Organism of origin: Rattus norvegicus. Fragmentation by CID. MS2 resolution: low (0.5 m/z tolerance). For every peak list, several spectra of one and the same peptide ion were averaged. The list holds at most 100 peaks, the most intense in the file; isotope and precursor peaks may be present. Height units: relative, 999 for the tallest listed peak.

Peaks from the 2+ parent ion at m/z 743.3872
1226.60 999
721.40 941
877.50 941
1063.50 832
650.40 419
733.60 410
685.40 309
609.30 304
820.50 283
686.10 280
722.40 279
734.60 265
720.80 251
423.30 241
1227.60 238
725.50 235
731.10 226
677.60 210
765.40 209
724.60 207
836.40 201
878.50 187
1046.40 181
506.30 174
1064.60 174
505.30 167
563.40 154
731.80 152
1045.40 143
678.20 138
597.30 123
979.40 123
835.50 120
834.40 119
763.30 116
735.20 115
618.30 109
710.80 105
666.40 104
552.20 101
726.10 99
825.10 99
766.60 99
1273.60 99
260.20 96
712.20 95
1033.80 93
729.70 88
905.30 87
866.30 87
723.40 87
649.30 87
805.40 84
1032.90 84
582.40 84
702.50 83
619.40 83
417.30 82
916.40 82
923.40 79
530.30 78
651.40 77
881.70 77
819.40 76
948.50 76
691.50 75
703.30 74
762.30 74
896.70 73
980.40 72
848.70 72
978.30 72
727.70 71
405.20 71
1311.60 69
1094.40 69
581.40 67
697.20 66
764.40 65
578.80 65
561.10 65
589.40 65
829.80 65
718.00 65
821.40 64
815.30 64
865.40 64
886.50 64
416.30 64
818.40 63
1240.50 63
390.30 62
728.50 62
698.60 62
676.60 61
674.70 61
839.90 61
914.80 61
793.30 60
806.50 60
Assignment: MKYWGVASFLQR (99%)
Mods: none
Calculated monoisotopic mass: 1484.7598 Da
Explained intensity: 48%
Bond coverage: 9 of 11
Protein's organism: Rattus norvegicus
Annotation: 260.20 -> b2, 405.20 -> b3-H2O, 416.30 -> y3, 423.30 -> b3, 563.40 -> y4, 581.40 -> a4, 609.30 -> b4, 649.30 -> b5-NH3, 650.40 -> y5, 651.40 -> y5 isotope, 666.40 -> b5, 721.40 -> y6, 722.40 -> y6 isotope, 765.40 -> b6, 766.60 -> b6 isotope, 818.40 -> b7-H2O, 819.40 -> b7-NH3, 820.50 -> y7, 821.40 -> y7 isotope, 836.40 -> b7, 877.50 -> y8, 878.50 -> y8 isotope, 923.40 -> b8, 1063.50 -> y9, 1064.60 -> y9 isotope, 1226.60 -> y10, 1227.60 -> y10 isotope, 1311.60 -> b11